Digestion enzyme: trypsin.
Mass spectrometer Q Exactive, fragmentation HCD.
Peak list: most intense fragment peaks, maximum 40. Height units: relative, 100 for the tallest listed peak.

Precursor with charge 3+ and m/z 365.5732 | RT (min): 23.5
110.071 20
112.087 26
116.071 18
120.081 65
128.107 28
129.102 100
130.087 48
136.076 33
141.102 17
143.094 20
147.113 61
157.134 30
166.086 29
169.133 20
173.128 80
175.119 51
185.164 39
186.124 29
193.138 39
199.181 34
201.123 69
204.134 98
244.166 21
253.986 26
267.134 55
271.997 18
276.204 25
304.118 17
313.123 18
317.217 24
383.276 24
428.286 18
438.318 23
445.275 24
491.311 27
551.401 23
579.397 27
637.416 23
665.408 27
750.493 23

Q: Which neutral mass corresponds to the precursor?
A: In daltons, 1093.698, from (m/z − 1.00728) × 3.

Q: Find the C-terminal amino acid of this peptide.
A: The residue is lysine (K).

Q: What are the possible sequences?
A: LLRPVAGAIGK - 99%

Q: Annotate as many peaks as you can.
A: 129.102 = y1-H2O, 204.134 = y2, 147.113 = y1, 130.087 = y1-NH3, 199.181 = a2, 186.124 = y2-H2O, 491.311 = y10^2+, 579.397 = b5, 112.087 = immonium R-NH3, 383.276 = b3, 445.275 = y5, 317.217 = y3, 551.401 = a5

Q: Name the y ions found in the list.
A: y1, y2, y3, y5 and y10.

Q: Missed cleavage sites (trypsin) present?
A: Count: 0.

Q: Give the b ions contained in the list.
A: b3 and b5.

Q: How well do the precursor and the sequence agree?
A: By calculation the m/z is 365.5730, which means an error of +0.6 ppm.